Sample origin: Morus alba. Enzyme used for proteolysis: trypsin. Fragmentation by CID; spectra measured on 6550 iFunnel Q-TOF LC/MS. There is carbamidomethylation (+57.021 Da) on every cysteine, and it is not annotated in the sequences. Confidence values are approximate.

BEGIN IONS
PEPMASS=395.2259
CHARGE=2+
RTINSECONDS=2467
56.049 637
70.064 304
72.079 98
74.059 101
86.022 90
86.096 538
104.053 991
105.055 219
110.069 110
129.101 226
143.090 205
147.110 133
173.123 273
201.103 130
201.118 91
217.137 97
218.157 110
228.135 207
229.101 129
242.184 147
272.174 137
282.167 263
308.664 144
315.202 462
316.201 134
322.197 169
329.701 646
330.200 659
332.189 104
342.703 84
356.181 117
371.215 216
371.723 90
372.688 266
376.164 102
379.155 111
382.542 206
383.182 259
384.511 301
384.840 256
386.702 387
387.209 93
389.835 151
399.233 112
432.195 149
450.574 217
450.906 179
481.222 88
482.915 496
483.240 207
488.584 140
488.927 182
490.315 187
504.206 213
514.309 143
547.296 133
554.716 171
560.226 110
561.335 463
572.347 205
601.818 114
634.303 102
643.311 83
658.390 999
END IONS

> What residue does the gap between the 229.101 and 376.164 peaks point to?
The gap is 147.063, which matches phenylalanine (F), residue mass 147.068.

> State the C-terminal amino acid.
Lysine, i.e. K.

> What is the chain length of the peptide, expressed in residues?
7 amino acid residues.

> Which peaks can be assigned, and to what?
{"y1 +K": 147.110, "y3 +PA": 315.202, "y5 +FV": 561.335, "y6 +P": 658.390, "y6++": 329.701, "b2 +MP": 229.101, "b3 +F": 376.164, "y1-H2O": 129.101, "a2": 201.103, "p-NH3++": 386.702, "imm P": 70.064, "imm V": 72.079, "imm M": 104.053, "imm M M+1": 105.055}

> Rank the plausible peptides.
MPFVPAK
P(correct): 90%

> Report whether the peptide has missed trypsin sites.
No missed cleavages.

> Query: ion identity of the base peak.
The ion at m/z 658.390 is y6, corresponding to the last 6 residues (PFVPAK), charge 1+.

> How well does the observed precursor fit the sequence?
The theoretical m/z is 395.2200, which gives an error of +14.9 ppm.

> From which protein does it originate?
Aminomethyltransferase (L484_014190, W9RJW9, Morus notabilis), residues 396 to 402.